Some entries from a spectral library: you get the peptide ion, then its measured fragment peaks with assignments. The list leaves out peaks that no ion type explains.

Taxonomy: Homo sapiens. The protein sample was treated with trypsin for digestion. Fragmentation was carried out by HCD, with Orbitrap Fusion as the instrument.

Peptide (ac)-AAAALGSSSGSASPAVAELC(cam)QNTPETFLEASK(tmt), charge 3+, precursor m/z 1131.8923
169.097 = 53 (internal-PA),
185.092 = 225 (b2),
201.087 = 20 (internal-AE),
227.102 = 28 (internal-PE),
228.134 = 61 (a3),
230.170 = 73 (tag ion),
256.129 = 772 (b3),
268.166 = 53 (internal-PAV),
289.096 = 32 (internal-C(cam)Q),
327.166 = 1000 (b4),
328.150 = 28 (internal-TPE),
339.202 = 37 (internal-PAVA),
355.198 = 23 (internal-SPAV),
376.275 = 143 (y1),
403.140 = 19 (internal-C(cam)QN),
440.250 = 336 (b5),
463.307 = 188 (y2),
468.246 = 70 (internal-PAVAE),
497.272 = 238 (b6),
504.188 = 27 (internal-C(cam)QNT),
534.345 = 245 (y3),
566.294 = 41 (b7-H2O),
581.330 = 31 (internal-PAVAEL),
584.307 = 60 (b7),
625.845 = 33 (y9++),
653.329 = 57 (b8-H2O),
663.388 = 215 (y4),
740.358 = 25 (b9-H2O),
776.473 = 181 (y5),
923.537 = 140 (y6),
1024.587 = 138 (y7),
1153.634 = 31 (y8),
1167.595 = 23 (y19++),
1250.683 = 617 (y9),
1333.721 = 23 (y10-H2O),
1351.731 = 136 (y10),
1447.758 = 32 (y11-H2O),
1448.769 = 43 (y11-H2O isotope),
1465.776 = 119 (y11),
1576.815 = 47 (y12-NH3),
1593.830 = 48 (y12),
1753.857 = 83 (y13),
1866.940 = 28 (y14),
1995.974 = 27 (y15)
P(correct): 99%